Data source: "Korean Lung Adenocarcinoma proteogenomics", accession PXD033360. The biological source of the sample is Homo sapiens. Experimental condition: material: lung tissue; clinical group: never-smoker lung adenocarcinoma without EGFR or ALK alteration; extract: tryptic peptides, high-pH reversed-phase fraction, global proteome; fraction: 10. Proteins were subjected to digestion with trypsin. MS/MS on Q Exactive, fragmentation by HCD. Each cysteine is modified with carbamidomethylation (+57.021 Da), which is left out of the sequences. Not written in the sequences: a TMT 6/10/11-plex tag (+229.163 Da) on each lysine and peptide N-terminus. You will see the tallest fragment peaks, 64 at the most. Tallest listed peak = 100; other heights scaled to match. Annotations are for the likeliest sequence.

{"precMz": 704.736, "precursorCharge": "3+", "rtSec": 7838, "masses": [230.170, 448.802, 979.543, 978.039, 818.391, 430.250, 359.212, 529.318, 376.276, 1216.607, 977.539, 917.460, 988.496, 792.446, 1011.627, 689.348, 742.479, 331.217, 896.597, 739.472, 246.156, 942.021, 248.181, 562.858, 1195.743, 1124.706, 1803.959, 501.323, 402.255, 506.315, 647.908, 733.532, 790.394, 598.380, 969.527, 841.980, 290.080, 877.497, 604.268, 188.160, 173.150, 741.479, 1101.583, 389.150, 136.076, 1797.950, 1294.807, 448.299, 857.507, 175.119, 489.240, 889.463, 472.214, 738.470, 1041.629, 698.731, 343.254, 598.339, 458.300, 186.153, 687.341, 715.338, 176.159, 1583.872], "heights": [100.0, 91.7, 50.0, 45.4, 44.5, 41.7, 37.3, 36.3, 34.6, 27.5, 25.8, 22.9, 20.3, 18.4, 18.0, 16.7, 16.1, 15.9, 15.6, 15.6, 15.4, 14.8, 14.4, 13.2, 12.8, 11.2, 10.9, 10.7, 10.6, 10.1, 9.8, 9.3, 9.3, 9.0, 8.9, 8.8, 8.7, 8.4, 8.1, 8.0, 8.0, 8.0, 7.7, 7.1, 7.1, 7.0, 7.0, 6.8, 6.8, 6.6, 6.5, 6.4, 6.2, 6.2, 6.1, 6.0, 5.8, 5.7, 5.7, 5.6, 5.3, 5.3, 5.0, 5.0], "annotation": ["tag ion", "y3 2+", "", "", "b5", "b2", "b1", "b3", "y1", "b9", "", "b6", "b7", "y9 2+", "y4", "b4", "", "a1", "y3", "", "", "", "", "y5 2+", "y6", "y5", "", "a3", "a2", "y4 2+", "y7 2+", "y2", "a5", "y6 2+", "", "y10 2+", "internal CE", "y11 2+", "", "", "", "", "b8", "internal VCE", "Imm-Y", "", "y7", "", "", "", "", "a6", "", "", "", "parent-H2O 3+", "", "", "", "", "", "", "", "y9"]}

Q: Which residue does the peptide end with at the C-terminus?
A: Lysine [K].

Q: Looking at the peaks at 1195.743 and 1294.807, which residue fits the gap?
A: The residue mass of valine (V) is 99.068, which matches the gap of 99.064.

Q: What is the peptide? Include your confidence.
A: EAVCEVALDYKK 99%

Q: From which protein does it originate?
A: Spectrin beta chain, non-erythrocytic 1 (SPTBN1, Q01082), residues 2259 to 2270.

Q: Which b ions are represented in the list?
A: b1, b2, b3, b4, b5, b6, b7, b8 and b9.